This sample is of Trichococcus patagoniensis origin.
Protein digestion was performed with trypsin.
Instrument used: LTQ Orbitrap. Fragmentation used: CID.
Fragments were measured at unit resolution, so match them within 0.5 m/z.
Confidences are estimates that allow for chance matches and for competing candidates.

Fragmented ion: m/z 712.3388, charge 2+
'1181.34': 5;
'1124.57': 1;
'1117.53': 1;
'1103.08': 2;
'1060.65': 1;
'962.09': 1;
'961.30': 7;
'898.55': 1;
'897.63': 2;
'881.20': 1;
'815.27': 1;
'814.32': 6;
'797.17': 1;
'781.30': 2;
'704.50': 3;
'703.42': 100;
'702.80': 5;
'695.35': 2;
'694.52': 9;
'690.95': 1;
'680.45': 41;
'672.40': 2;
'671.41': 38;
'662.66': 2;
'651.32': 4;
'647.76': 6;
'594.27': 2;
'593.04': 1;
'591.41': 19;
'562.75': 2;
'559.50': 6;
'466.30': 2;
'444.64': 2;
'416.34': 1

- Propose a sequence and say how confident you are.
  EIGYM[Oxidation]YGQYKR
P(correct): 99%

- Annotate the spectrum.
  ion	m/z
y5	651.32
y6	814.32
y7	961.30
y9	1181.34
y9 2+	591.41
y10 2+	647.76
p-H2O 2+	703.42
y6 13C	815.27

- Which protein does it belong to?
  Glutamate dehydrogenase (C8U37_101216, A0A2T5IRC4), residues 176 to 186.

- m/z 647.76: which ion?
  The peak at m/z 647.76 comes from y10 2+, that is, the last 10 residues (IGYMYGQYKR), charge 2+.